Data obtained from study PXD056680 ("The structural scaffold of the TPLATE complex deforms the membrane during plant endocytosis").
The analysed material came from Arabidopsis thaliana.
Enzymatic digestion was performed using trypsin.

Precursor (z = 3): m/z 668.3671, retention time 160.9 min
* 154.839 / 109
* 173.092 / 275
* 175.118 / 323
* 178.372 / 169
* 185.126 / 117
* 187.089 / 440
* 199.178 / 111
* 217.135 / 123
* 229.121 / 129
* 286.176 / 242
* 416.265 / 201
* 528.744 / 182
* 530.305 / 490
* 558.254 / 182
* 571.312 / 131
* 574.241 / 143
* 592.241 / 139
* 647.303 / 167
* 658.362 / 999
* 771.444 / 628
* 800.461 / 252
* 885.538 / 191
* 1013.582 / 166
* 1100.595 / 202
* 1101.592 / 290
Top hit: TALLFDELSELLQNGALR
Estimated probability: 0.99
Mods: none
Calculated monoisotopic mass: 2002.0735 Da
Precursor error: +3.0 ppm
Intensity explained: 57%
Bond coverage: 9 of 17
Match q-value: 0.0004
Neutral mass: 2002.079 Da
Stretches of unproven order: T1-A2, L4-L8, E10-L11, G15-L17
Ions assigned: y1 175.118, y4 416.265, y5 530.305, y6 658.362, y7 771.444, y9 1013.582, y10 1100.595, b2 173.092, b3 286.176, internal-AL 185.126